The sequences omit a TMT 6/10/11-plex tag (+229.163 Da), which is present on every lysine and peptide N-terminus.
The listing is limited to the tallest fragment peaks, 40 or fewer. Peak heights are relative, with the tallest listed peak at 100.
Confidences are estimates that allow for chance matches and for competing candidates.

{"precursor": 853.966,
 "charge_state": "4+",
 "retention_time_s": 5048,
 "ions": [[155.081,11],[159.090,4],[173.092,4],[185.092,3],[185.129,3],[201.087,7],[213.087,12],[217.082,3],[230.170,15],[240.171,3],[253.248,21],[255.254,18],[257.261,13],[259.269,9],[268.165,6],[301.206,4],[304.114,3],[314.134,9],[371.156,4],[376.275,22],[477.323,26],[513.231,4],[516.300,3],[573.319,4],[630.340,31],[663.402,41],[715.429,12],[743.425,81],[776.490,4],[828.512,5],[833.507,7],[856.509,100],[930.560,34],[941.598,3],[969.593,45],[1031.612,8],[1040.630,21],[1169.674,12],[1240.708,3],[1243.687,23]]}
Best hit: ASQGGLLIAEATGVSDTAQGLPDTPGIWTK
Certainty: 99%
Other possibilities: -
PTMs: only the fixed ones; Molecular formula: C145[13C]8H248N36[15N]2O49; Share of listed intensity explained: 89%; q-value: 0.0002; Precursor neutral mass: 3411.835 Da; Order taken from the database: S2-Q3, T12-L21, P22-D23
What each peak is: [(155.081, "internal PG"), (159.090, "immonium W"), (173.092, "internal AT"), (185.092, "internal PD-CO"), (185.129, "internal IA"), (201.087, "internal AE"), (213.087, "internal PD"), (217.082, "internal DT"), (230.170, "intact tag"), (268.165, "internal GLP"), (301.206, "b1"), (304.114, "internal SDT"), (314.134, "internal PDT"), (371.156, "internal DTPG"), (376.275, "y1"), (477.323, "y2"), (516.300, "b3"), (573.319, "b4"), (630.340, "b5"), (663.402, "y3"), (715.429, "a6"), (743.425, "b6"), (776.490, "y4"), (828.512, "a7"), (833.507, "y5"), (856.509, "b7"), (930.560, "y6"), (941.598, "a8"), (969.593, "b8"), (1031.612, "y7"), (1040.630, "b9"), (1169.674, "b10"), (1240.708, "b11"), (1243.687, "y9")]

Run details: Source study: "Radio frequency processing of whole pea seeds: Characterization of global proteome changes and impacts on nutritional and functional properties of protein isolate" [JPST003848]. Taxon: Lathyrus oleraceus subsp. oleraceus. Sample conditions: material: seed protein isolate. The proteins were cleaved with trypsin. Acquisition instrument: Q Exactive.